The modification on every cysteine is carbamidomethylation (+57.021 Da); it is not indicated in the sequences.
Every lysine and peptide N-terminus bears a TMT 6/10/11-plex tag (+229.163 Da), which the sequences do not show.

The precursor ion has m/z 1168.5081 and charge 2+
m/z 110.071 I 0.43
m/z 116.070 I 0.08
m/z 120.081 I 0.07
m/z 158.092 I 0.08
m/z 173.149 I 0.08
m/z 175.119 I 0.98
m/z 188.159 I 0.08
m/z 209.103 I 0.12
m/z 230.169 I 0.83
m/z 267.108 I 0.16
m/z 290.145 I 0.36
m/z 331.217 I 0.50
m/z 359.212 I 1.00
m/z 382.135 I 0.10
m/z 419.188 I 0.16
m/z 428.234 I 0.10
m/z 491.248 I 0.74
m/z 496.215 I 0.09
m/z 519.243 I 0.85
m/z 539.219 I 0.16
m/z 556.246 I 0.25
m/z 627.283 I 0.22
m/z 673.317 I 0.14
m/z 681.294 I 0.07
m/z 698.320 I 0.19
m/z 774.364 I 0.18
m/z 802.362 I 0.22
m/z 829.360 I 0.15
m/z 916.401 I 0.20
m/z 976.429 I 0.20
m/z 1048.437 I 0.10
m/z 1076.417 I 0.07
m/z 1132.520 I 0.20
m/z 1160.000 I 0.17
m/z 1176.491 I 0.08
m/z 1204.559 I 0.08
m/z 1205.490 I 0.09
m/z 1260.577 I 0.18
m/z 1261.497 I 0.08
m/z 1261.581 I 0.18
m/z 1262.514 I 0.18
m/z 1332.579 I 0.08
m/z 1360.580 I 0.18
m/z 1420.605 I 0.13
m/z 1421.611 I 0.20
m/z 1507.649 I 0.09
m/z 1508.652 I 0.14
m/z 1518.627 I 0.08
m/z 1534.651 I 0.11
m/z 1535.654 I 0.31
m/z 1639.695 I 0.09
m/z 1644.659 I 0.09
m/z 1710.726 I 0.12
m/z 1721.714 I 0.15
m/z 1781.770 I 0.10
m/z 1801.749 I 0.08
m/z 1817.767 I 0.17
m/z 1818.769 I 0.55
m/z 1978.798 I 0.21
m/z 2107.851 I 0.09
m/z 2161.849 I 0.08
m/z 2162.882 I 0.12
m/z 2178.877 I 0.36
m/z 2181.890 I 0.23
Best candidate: ECPGENCGAGVFMAAHEDR
Reliability: secure, 99%
Could also be: n/a
Mods: only the fixed ones
Elemental formula: C92[13C]4H147N28[15N]O33S3
Precursor mass error: +1.4 ppm
Backbone bonds with an ion: 15 of 18
Protein match: Ubiquitin-ribosomal protein eS31 fusion protein (RpS27A, P15357)
Residues: 120-138
Protein's organism: Drosophila melanogaster
Precursor neutral mass: 2335.002 Da
Assigned peaks:
m/z 110.071 I 0.43 (Imm-H)
m/z 116.070 I 0.08 (?)
m/z 120.081 I 0.07 (Imm-F)
m/z 158.092 I 0.08 (y1-NH3)
m/z 173.149 I 0.08 (?)
m/z 175.119 I 0.98 (y1)
m/z 188.159 I 0.08 (?)
m/z 209.103 I 0.12 (internal AH)
m/z 230.169 I 0.83 (tag ion)
m/z 267.108 I 0.16 (internal HE)
m/z 290.145 I 0.36 (y2)
m/z 331.217 I 0.50 (a1)
m/z 359.212 I 1.00 (b1)
m/z 382.135 I 0.10 (internal HED)
m/z 419.188 I 0.16 (y3)
m/z 428.234 I 0.10 (?)
m/z 491.248 I 0.74 (a2)
m/z 496.215 I 0.09 (?)
m/z 519.243 I 0.85 (b2)
m/z 539.219 I 0.16 (y4-NH3)
m/z 556.246 I 0.25 (y4)
m/z 627.283 I 0.22 (y5)
m/z 673.317 I 0.14 (b4)
m/z 681.294 I 0.07 (y6-NH3)
m/z 698.320 I 0.19 (y6)
m/z 774.364 I 0.18 (a5)
m/z 802.362 I 0.22 (b5)
m/z 829.360 I 0.15 (y7)
m/z 916.401 I 0.20 (b6)
m/z 976.429 I 0.20 (y8)
m/z 1048.437 I 0.10 (?)
m/z 1076.417 I 0.07 (?)
m/z 1132.520 I 0.20 (y10)
m/z 1160.000 I 0.17 (p-NH3++)
m/z 1176.491 I 0.08 (?)
m/z 1204.559 I 0.08 (?)
m/z 1205.490 I 0.09 (?)
m/z 1260.577 I 0.18 (y12)
m/z 1261.497 I 0.08 (?)
m/z 1261.581 I 0.18 (y12 isotope)
m/z 1262.514 I 0.18 (?)
m/z 1332.579 I 0.08 (a11)
m/z 1360.580 I 0.18 (b11)
m/z 1420.605 I 0.13 (y13)
m/z 1421.611 I 0.20 (y13 isotope)
m/z 1507.649 I 0.09 (b12)
m/z 1508.652 I 0.14 (b12 isotope)
m/z 1518.627 I 0.08 (?)
m/z 1534.651 I 0.11 (y14)
m/z 1535.654 I 0.31 (?)
m/z 1639.695 I 0.09 (?)
m/z 1644.659 I 0.09 (?)
m/z 1710.726 I 0.12 (?)
m/z 1721.714 I 0.15 (?)
m/z 1781.770 I 0.10 (?)
m/z 1801.749 I 0.08 (?)
m/z 1817.767 I 0.17 (y17)
m/z 1818.769 I 0.55 (?)
m/z 1978.798 I 0.21 (?)
m/z 2107.851 I 0.09 (?)
m/z 2161.849 I 0.08 (?)
m/z 2162.882 I 0.12 (?)
m/z 2178.877 I 0.36 (?)
m/z 2181.890 I 0.23 (?)

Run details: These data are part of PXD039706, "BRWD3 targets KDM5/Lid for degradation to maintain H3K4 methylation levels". Sampled organism(s): Drosophila melanogaster. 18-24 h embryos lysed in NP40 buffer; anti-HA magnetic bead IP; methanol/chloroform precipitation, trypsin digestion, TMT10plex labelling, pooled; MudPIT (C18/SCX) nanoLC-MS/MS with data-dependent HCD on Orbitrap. Digestion enzyme: trypsin. Spectra from Orbitrap Fusion, fragmentation method HCD.